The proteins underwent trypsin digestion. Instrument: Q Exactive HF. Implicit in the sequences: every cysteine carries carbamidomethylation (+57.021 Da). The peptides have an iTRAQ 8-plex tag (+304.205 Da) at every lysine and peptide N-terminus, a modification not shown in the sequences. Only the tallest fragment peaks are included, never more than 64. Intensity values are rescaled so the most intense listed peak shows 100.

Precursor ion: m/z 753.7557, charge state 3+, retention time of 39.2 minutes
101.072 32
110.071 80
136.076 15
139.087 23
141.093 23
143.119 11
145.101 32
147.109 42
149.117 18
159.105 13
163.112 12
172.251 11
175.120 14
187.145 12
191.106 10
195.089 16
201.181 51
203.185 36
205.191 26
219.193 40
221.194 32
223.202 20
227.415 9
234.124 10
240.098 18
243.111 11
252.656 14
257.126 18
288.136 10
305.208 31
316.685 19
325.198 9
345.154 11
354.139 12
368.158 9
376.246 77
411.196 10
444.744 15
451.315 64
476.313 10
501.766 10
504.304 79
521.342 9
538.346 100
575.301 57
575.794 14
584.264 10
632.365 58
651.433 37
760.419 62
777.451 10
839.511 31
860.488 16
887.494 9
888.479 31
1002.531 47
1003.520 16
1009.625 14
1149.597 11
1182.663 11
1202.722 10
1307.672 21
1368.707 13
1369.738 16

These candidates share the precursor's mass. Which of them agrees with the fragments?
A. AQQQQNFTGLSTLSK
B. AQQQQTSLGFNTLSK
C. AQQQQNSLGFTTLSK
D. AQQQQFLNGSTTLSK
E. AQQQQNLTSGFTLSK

(A)

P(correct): 99%
Assigned peaks: y1 at 451.315, y2 at 538.346, y3 at 651.433, y5 at 839.511, y7 at 1009.625, b1 at 376.246, b2 at 504.304, b3 at 632.365, b4 at 760.419, b5 at 888.479, b6 at 1002.531, b7 at 1149.597, b9 at 1307.672, a2 at 476.313, a5 at 860.488, immonium Q at 101.072